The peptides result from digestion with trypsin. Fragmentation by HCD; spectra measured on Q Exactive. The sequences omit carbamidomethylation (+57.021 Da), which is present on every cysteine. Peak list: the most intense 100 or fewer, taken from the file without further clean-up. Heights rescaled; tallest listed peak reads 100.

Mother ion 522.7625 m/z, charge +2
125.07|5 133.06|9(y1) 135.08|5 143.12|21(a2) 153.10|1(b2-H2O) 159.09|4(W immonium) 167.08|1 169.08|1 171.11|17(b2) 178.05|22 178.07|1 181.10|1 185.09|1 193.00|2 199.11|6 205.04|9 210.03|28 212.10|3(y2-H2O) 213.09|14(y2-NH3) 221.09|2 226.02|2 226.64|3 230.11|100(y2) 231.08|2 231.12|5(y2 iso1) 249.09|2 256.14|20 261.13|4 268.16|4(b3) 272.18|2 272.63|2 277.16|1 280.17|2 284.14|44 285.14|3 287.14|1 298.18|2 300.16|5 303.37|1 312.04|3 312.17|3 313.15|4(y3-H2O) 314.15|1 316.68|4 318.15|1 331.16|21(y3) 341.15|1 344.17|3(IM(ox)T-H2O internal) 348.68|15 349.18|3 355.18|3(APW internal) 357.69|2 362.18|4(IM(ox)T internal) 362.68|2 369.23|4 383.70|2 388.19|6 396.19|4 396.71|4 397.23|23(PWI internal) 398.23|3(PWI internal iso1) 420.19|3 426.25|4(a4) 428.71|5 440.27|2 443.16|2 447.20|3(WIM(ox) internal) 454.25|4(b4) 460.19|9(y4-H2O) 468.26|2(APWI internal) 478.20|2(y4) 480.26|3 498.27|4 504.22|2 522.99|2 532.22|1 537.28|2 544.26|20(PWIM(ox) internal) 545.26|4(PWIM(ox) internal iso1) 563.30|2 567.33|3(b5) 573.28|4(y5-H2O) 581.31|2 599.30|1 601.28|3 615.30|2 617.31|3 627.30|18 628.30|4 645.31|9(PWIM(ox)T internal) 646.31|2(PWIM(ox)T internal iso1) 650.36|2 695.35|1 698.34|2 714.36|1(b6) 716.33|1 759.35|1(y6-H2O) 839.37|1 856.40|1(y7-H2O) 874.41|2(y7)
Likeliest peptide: VAPWIM(ox)TPN - confident
Mods: oxidation on M6
Calculated mass: 1043.5110 Da
Bond coverage: 7 of 8
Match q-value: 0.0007
Protein match: Protein-arginine deiminase type-4 (PADI4, Q9UM07)
Organism: Homo sapiens